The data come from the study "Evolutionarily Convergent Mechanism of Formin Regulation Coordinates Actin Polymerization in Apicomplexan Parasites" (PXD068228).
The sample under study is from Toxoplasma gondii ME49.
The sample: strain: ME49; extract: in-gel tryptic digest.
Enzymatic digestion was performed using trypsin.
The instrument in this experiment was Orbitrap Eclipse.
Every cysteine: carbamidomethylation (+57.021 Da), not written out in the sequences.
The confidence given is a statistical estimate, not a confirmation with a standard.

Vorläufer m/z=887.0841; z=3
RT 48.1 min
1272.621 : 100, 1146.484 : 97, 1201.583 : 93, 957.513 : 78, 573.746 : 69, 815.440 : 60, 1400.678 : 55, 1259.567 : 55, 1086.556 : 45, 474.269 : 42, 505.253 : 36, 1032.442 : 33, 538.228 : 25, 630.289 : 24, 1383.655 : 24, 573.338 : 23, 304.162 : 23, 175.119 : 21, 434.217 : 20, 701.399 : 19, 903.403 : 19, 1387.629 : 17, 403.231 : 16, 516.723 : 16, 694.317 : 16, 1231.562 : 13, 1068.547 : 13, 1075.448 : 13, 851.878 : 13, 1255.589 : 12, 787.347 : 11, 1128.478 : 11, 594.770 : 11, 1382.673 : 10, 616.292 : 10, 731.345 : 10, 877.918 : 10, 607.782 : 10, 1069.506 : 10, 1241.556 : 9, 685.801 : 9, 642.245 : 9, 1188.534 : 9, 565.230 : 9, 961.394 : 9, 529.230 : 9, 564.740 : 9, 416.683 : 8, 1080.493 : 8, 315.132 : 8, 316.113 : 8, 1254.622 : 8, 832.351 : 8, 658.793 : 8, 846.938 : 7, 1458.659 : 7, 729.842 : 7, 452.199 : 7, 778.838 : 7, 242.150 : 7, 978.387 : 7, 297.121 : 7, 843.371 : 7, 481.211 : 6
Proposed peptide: APGAHAPEGDENIQADEAANQVAVER (99%)
Formula: C109H171N35O43; Monoisotopic mass: 2658.2270 Da; Intensity explained: 85%; Bonds covered: 18 of 25; From protein: Cupin domain-containing protein (TGME49_213040, S8F8V9); Protein's organism: Toxoplasma gondii; Precursor neutral mass: 2658.230 Da; Order not shown by the fragments: A1-H5, P7-E8, G9-D10
Fragment assignments: 175.119 is y1 | 242.150 is int(IQ) | 304.162 is y2 | 315.132 is int(QAD) | 316.113 is int(ADE) | 403.231 is y3 | 434.217 is b5 | 452.199 is b10^2 | 474.269 is y4 | 505.253 is b6 | 516.723 is b11^2 | 564.740 is b12-H2O^2 | 565.230 is b12-NH3^2 | 573.338 is y5 | 573.746 is b12^2 | 630.289 is b13^2 | 685.801 is b14-NH3^2 | 694.317 is b14^2 | 701.399 is y6 | 729.842 is b15^2 | 731.345 is b8 | 778.838 is b16-NH3^2 | 787.347 is b16^2 | 815.440 is y7 | 851.878 is b17^2 | 903.403 is b10 | 957.513 is y9 | 1032.442 is b11 | 1068.547 is y10-H2O | 1086.556 is y10 | 1128.478 is b12-H2O | 1146.484 is b12 | 1201.583 is y11 | 1241.556 is b13-H2O | 1254.622 is y12-H2O | 1255.589 is y12-NH3 | 1259.567 is b13 | 1272.621 is y12 | 1382.673 is y13-H2O | 1383.655 is y13-NH3 | 1387.629 is b14 | 1400.678 is y13 | 1458.659 is b15